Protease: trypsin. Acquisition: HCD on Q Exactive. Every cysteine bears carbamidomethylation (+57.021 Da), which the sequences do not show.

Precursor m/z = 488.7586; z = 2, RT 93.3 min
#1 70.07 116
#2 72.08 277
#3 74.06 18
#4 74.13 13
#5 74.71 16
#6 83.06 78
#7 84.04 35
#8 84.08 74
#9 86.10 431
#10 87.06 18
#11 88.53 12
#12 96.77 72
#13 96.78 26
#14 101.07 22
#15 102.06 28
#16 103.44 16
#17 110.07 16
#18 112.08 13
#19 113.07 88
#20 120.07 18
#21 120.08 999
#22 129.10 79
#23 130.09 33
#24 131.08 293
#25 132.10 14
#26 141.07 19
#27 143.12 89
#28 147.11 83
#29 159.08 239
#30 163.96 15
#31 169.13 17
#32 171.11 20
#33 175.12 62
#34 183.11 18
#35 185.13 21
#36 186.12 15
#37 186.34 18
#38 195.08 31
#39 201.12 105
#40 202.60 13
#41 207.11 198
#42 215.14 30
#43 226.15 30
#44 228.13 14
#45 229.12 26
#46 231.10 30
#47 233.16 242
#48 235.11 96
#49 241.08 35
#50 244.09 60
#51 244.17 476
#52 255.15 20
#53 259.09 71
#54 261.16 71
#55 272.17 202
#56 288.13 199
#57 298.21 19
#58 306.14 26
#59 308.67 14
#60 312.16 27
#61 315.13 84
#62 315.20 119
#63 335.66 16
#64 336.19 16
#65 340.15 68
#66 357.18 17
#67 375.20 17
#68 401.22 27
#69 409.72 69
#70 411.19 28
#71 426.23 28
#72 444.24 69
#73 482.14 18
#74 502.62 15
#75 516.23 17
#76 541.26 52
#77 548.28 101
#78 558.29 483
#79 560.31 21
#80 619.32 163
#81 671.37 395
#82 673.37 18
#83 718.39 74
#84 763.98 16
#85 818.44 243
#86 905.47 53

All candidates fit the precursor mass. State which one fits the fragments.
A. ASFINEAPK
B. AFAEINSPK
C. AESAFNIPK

The answer is A, ASFINEAPK. Matched b and y ions per candidate: 12 for A, 3 for B and 3 for C.

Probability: 99%
Fragment annotation: imm P at 70.07, imm E-H2O at 84.04, imm K-NH3 at 84.08, imm L/I at 86.10, imm N at 87.06, imm E at 102.06, imm F at 120.08, y1-H2O at 129.10, y1-NH3 at 130.09, a2 at 131.08, b2-H2O at 141.07, y1 at 147.11, b2 at 159.08, SF-CO internal at 207.11, y2-H2O at 226.15, IN internal at 228.13, FI-CO internal at 233.16, SF internal at 235.11, NE internal at 244.09, y2 at 244.17, FI internal at 261.16, b3-H2O at 288.13, b3 at 306.14, NEA internal at 315.13, y3 at 315.20, y6^2 at 336.19, INE internal at 357.18, FIN internal at 375.20, b4-H2O at 401.22, y7^2 at 409.72, y4-H2O at 426.23, y4 at 444.24, y5-NH3 at 541.26, y5 at 558.29, y6 at 671.37, y7 at 818.44, y8 at 905.47